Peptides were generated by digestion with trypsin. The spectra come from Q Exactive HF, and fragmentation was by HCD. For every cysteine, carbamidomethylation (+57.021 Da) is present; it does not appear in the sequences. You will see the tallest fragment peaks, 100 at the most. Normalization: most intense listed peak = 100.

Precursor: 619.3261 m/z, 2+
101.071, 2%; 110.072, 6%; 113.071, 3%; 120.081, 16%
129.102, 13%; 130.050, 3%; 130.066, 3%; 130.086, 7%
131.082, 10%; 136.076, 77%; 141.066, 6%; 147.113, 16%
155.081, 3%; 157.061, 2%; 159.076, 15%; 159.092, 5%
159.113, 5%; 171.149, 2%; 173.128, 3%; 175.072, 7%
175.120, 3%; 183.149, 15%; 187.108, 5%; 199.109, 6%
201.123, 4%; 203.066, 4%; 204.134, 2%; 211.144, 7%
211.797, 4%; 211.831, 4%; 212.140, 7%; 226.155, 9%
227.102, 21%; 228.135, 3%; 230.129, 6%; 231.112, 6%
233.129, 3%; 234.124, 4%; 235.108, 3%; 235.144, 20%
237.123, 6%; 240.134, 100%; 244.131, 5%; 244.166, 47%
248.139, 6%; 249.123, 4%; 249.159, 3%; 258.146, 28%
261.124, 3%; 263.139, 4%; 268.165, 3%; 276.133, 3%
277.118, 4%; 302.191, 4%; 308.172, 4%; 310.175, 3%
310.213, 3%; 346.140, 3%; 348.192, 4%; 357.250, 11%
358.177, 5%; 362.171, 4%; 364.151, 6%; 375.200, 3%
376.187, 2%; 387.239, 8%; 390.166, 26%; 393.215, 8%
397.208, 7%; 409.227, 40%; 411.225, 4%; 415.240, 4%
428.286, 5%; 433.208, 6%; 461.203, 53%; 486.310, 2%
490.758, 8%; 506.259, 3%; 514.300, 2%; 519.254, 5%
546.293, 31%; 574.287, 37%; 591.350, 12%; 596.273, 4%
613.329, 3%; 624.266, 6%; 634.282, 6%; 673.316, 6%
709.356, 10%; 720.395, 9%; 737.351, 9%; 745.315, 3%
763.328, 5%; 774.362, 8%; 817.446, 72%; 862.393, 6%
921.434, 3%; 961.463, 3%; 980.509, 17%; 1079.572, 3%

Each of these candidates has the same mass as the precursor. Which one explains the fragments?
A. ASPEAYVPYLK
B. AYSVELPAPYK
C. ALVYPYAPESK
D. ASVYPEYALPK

D, sequence ASVYPEYALPK.

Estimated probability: 99%
Fragment matches: y1-18 = 129.102, y1-17 = 130.086, a2 = 131.082, Y immonium = 136.076, b2-18 = 141.066, y1 = 147.113, b2 = 159.076, internal SV-28 = 159.113, internal LP-28 = 183.149, internal SV = 187.108, internal PE-28 = 199.109, internal LP = 211.144, y2-18 = 226.155, internal PE = 227.102, internal YP-28 = 233.129, internal YA = 235.108, internal VY-28 = 235.144, b3-18 = 240.134, y2 = 244.166, b3 = 258.146, internal YP = 261.124, internal VY = 263.139, internal EYA-18 = 346.140, internal YAL = 348.192, y3 = 357.250, internal EYA = 364.151, internal YPE = 390.166, y7^2 = 409.227, y4 = 428.286, internal PEYA = 461.203, y8^2 = 490.758, internal PEYAL = 574.287, y5 = 591.350, y6 = 720.395, y7 = 817.446, y8 = 980.509, y9 = 1079.572